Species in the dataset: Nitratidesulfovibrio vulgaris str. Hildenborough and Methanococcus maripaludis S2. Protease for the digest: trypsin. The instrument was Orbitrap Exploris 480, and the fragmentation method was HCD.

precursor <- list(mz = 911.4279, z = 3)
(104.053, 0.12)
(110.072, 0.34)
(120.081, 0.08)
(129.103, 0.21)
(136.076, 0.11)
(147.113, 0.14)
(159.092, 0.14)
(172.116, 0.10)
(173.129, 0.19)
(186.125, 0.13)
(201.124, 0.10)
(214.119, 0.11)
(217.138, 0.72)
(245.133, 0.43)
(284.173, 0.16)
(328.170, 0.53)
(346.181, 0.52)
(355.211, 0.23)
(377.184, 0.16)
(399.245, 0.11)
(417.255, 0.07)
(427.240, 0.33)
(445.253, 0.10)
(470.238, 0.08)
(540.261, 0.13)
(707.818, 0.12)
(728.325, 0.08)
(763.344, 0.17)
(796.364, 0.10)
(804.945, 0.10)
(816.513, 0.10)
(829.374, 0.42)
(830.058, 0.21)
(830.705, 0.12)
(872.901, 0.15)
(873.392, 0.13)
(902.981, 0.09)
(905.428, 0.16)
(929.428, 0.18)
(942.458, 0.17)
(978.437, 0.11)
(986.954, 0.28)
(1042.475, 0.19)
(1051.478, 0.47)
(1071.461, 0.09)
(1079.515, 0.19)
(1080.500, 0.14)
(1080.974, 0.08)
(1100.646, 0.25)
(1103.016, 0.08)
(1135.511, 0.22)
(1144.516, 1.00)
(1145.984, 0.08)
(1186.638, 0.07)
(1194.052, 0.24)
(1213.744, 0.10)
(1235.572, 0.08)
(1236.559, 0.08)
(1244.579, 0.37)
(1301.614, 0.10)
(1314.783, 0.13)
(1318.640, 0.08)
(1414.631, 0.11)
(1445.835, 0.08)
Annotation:
y1 +K: 147.113
y2 +H: 284.173
y3 +A: 355.211
y4 +D: 470.238
y6 +EE: 728.325
y7 +T: 829.374
y8 +L: 942.458
y9 +H: 1079.515
y9++: 540.261
y12 +GYD: 1414.631
y12++: 707.818
y15++ +SKD: 872.901
y17++ +DL: 986.954
y18++ +E: 1051.478
y19++ +W: 1144.516
y20++ +V: 1194.052
y20+++: 796.364
y21++ +T: 1244.579
b2 +ML: 245.133
b3 +T: 346.181
b4 +V: 445.253
b11: 1318.640
y1-H2O: 129.103
y17-NH3++: 978.437
y18-H2O++: 1042.475
y19-H2O++: 1135.511
y21-H2O++: 1235.572
b3-H2O: 328.170
b4-H2O: 427.240
b11-NH3: 1301.614
a2: 217.138
a4: 417.255
p-H2O+++: 905.428
int TV-CO: 173.129
int TV: 201.124
immonium M: 104.053
immonium H: 110.072
immonium Y: 136.076
immonium W: 159.092
Interpretation: MLTVWEDLSKDGYDHLTEEDAHK [very strong]
Elemental formula: C119H178N30O42S; Matched intensity: 76%; Cleavages seen: 15 of 22; Source protein: YfbU family protein (DVU_0227, Q72FI6); Organism: Nitratidesulfovibrio vulgaris; Precursor neutral mass: 2731.262 Da; Order taken from the database: M1-L2, D7-L8, S9-D11, G12-D14